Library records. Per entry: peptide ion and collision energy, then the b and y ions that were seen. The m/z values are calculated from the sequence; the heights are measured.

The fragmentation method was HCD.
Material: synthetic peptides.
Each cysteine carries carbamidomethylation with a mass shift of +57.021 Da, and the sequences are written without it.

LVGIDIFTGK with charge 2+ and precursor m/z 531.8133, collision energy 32
147.1128 2 y1+
204.1343 5 y2+
213.1598 20 b2+
270.1812 10 b3+
305.1819 17 y3+
452.2504 18 y4+
565.3344 11 y5+
680.3614 20 y6+
793.4454 5 y7+
850.4669 100 y8+
949.5353 13 y9+

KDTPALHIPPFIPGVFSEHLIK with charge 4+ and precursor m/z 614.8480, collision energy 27
147.1128 7 y1+
260.1969 4 y2+
345.1768 3 b3+
357.5380 2 b10+++
363.7109 2 y6++
373.2809 2 y3+
382.2085 47 b7++
437.2451 17 y7++
438.7505 25 b8++
444.2554 2 b12+++
486.7793 2 y8++
487.2769 18 b9++
495.2818 2 y13+++
495.6135 2 b14+++
510.3398 3 y4+
515.2900 2 y9++
527.6327 66 y14+++
535.8033 6 b10++
563.8164 100 y10++
609.3375 85 b11++
620.3585 5 y11++
626.3508 11 b6+
639.3824 5 y5+
665.8795 67 b12++
695.3703 2 b19+++
726.4145 21 y6+
733.0650 4 b20+++
742.4190 7 y13++
742.9166 26 b14++
763.4097 21 b7+
776.7632 3 y21+++
790.9454 92 y14++
792.4509 15 b15++
847.4874 3 y15++
873.4828 37 y7+
876.4938 47 b8+
972.5513 4 y8+
973.5466 3 b9+
1029.5728 15 y9+
1126.6255 40 y10+
1217.6677 3 b11+
1330.7518 3 b12+

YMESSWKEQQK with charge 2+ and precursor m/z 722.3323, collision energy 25
147.1128 23 y1+
275.1714 16 y2+
295.1111 63 b2+
403.2299 17 y3+
424.1537 44 b3+
510.7591 33 y8++
511.1857 8 b4+
532.2725 37 y4+
575.2804 100 y9++
598.2177 5 b5+
640.8006 80 y10++
649.2795 6 b10++
660.3675 32 y5+
784.2971 5 b6+
846.4468 43 y6+
933.4789 45 y7+
1020.5109 81 y8+
1041.4346 18 b8+
1149.5535 93 y9+
1169.4932 21 b9+
1280.5940 6 y10+
1297.5518 19 b10+

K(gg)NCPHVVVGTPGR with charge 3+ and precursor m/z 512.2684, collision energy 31
165.1002 3 y3++
175.1190 6 y1+
232.1404 1 y2+
293.6690 1 y6++
329.1932 15 y3+
357.1881 3 b2+
376.1689 67 b5++
425.7031 40 b6++
430.2408 9 y4+
461.2669 20 y9++
475.2373 21 b7++
487.2623 82 y5+
509.7932 22 y10++
517.2188 6 b3+
524.7715 6 b8++
553.2822 1 b9++
586.3307 96 y6+
589.8086 23 y11++
646.8300 30 y12++
685.3992 100 y7+
751.3304 21 b5+
784.4676 26 y8+
850.3988 4 b6+
921.5265 4 y9+
949.4672 3 b7+
1018.5792 8 y10+

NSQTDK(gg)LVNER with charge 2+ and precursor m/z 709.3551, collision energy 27
175.1190 20 y1+
202.0822 14 b2+
304.1616 12 y2+
330.1408 19 b3+
418.2045 63 y3+
431.1885 13 b4+
517.2729 51 y4+
608.8177 17 y9++
630.3569 47 y5+
652.3337 70 y10++
872.4948 37 y6+
987.5218 49 y7+
1000.5058 16 b8+
1088.5695 100 y8+
1216.6281 21 y9+

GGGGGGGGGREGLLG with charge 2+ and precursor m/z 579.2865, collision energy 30
115.0502 14 b2+
172.0717 21 b3+
189.1234 82 y2+
229.0931 31 b4+
286.1146 34 b5+
302.2074 3 y3+
343.1360 15 b6+
400.1575 3 b7+
408.2221 1 y9++
428.6864 12 b12++
436.7329 4 y10++
465.2436 8 y11++
485.2285 43 b13++
493.7543 4 y12++
522.2651 9 y13++
541.7705 21 b14++
550.7758 2 y14++
644.3726 4 y6+
670.3016 8 b10+
701.3940 19 y7+
758.4155 41 y8+
799.3442 12 b11+
815.4370 65 y9+
856.3656 27 b12+
872.4584 73 y10+
929.4799 57 y11+
969.4497 100 b13+
986.5014 13 y12+
1043.5228 6 y13+
1082.5337 1 b14+

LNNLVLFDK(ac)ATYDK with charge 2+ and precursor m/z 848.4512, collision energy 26
147.1128 2 y1+
228.1343 26 b2+
262.1397 6 y2+
342.1772 49 b3+
425.2031 7 y3+
455.2613 27 b4+
526.2507 11 y4+
554.3297 18 b5+
597.2878 8 y5+
667.4138 5 b6+
767.3934 11 y6+
814.4822 1 b7+
882.4203 22 y7+
1029.4888 51 y8+
1142.5729 100 y9+
1241.6412 58 y10+
1354.7253 9 y11+
1468.7682 9 y12+

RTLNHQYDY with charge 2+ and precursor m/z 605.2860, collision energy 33
182.0812 7 y1+
258.1561 1 b2+
297.1081 11 y2+
311.6746 21 b5++
371.2401 4 b3+
375.7039 100 b6++
457.2356 19 b7++
460.1714 3 y3+
485.2831 27 b4+
514.7490 65 b8++
622.3420 60 b5+
725.2889 3 y5+
750.4006 20 b6+
913.4639 2 b7+
1028.4908 2 b8+

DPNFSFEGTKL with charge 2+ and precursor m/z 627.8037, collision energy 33
132.1019 10 y1+
213.0870 47 b2+
260.1969 74 y2+
327.1299 60 b3+
361.2445 15 y3+
418.2660 63 y4+
474.1983 22 b4+
547.3086 37 y5+
570.2902 22 y10++
694.3770 47 y6+
708.2988 4 b6+
781.4091 100 y7+
837.3414 3 b7+
894.3629 2 b8+
928.4775 50 y8+
995.4105 2 b9+
1042.5204 36 y9+

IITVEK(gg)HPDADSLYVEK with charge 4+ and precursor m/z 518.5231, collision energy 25
147.1128 10 y1+
188.1155 2 y3++
227.1754 28 b2+
269.6472 20 y4++
276.1554 15 y2+
326.1892 3 y5++
328.2231 6 b3+
375.2238 36 y3+
427.2915 1 b4+
445.2297 2 b11+++
474.2404 3 b12+++
538.2871 100 y4+
548.9337 1 y13+++
556.3341 2 b5+
568.7772 5 y10++
581.9565 3 y14+++
615.6390 29 y15+++
637.3066 2 y11++
651.3712 7 y5+
653.3337 9 y16+++
667.3409 8 b11++
710.8570 37 b12++
738.4033 4 y6+
758.3755 14 y12++
767.3990 10 b13++
822.8969 19 y13++
848.9307 1 b14++
853.4302 2 y7+
872.4310 5 y14++
922.9549 2 y15++
1136.5470 2 y10+

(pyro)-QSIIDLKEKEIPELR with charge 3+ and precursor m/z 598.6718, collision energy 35
175.1190 8 y1+
199.0713 2 b2+
257.6528 21 y4++
288.2030 35 y2+
312.1554 6 b3+
314.1949 2 y5++
417.2456 6 y3+
425.2395 8 b4+
442.7636 2 y7++
507.2849 2 y8++
514.2984 100 y4+
540.2664 9 b5+
571.3324 15 y9++
584.3164 7 b10++
627.3824 20 y5+
627.8745 20 y10++
640.8585 3 b11++
653.3505 1 b6+
685.3879 37 y11++
741.9299 23 y12++
756.4250 18 y6+
798.4720 1 y13++
884.5200 10 y7+
910.4880 3 b8+
1013.5626 11 y8+
1038.5830 2 b9+
1141.6576 2 y9+
1167.6256 3 b10+
1280.7096 1 b11+

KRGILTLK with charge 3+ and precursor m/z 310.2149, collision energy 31
147.1128 100 y1+
171.6160 3 b3++
237.6679 1 y4++
260.1969 37 y2+
284.7001 1 b5++
285.2033 3 b2+
335.2239 3 b6++
342.2248 9 b3+
361.2445 45 y3+
400.7713 5 y7++
455.3089 12 b4+
474.3286 11 y4+
568.3929 8 b5+
669.4406 4 b6+